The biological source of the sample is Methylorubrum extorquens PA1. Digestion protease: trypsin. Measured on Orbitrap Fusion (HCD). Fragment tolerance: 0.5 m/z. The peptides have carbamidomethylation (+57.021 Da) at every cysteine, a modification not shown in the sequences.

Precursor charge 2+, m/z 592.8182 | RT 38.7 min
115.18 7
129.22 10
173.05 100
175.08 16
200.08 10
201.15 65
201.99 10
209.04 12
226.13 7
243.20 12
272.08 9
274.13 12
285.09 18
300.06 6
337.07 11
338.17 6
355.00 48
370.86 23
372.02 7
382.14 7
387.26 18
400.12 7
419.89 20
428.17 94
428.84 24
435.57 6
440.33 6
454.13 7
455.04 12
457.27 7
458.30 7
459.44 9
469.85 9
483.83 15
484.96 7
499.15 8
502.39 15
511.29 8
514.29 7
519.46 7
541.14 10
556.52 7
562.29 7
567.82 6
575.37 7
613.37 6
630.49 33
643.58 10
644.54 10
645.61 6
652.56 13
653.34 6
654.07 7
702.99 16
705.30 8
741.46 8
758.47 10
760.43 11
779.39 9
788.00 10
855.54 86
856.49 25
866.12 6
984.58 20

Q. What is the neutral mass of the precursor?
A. With 1.00728 as the proton mass, (m/z − 1.00728) × 2 = 1183.622 Da.

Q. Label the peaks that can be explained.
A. 173.05 a2, 428.17 y7^2+, 855.54 y7, 201.15 b2, 630.49 y5, 856.49 y7 isotope, 984.58 y8, 387.26 y3, 175.08 y1, 502.39 y4, 274.13 y2, 758.47 y6, 741.46 y6-NH3, 613.37 y5-NH3

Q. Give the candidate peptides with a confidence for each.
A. SLEPQQDIVR, near certain

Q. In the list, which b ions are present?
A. b2.